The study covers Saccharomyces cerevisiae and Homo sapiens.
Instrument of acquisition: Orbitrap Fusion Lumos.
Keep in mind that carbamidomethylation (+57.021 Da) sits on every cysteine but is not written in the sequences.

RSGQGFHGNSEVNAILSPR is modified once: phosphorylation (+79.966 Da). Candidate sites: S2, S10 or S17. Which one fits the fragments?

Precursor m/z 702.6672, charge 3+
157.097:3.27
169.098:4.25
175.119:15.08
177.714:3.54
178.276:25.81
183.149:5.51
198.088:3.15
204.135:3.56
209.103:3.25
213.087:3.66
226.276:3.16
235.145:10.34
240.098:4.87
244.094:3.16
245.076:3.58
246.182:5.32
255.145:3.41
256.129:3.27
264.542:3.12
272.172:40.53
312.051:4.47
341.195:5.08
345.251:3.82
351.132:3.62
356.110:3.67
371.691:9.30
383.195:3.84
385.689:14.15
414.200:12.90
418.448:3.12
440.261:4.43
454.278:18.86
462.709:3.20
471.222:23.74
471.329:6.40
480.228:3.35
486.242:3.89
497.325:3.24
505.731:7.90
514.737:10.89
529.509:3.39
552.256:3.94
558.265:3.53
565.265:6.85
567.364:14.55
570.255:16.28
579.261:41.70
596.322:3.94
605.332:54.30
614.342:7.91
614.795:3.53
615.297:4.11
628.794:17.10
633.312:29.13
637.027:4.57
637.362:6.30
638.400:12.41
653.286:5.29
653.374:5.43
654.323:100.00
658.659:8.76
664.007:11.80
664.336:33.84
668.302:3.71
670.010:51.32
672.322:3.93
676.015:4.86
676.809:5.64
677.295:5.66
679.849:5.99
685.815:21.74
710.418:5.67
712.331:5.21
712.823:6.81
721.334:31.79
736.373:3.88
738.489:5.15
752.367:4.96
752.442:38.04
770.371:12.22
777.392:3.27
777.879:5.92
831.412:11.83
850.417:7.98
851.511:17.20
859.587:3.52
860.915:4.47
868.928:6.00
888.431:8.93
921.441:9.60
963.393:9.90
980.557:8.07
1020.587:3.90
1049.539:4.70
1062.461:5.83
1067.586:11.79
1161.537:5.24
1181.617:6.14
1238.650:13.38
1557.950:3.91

The answer is S17, corresponding to RSGQGFHGNSEVNAILS(+79.97)PR. Judged by b11(2+) at 579.261, b13(2+) at 685.815 and b14(2+) at 721.334, the fit is to S17 and not to S10. There is a fit between b11(2+) at 579.261, b6 at 633.312 and b14(2+) at 721.334 and S17, and none between b11(2+) at 579.261, b6 at 633.312 and b14(2+) at 721.334 and S2.

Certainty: 99%
Ion assignments:
parent-98(3+)	670.010
b11(2+)	579.261
y2	272.172
y7-98	752.442
b14(2+)	721.334
b6	633.312
b9(2+)	471.222
b13(2+)	685.815
y4-98	454.278
y8-98	851.511
b12(2+)	628.794
b11-18(2+)	570.255
y1	175.119
y5-98	567.364
b7(2+)	385.689
y12-98	1238.650
b8(2+)	414.200
y6-98	638.400
b7	770.371
y10-98	1067.586
b10(2+)	514.737
y9-98	980.557
y7	850.417
b10-18(2+)	505.731
b14-17(2+)	712.823
b17-98(2+)	868.928
b15(2+)	777.879
b13-17(2+)	677.295
b13-18(2+)	676.809
b14-18(2+)	712.331
y3-98	341.195
b7-18	752.367
b6-18	615.297
y4	552.256
b5	486.242
y6	736.373
y2-17	255.145
b9-17(2+)	462.709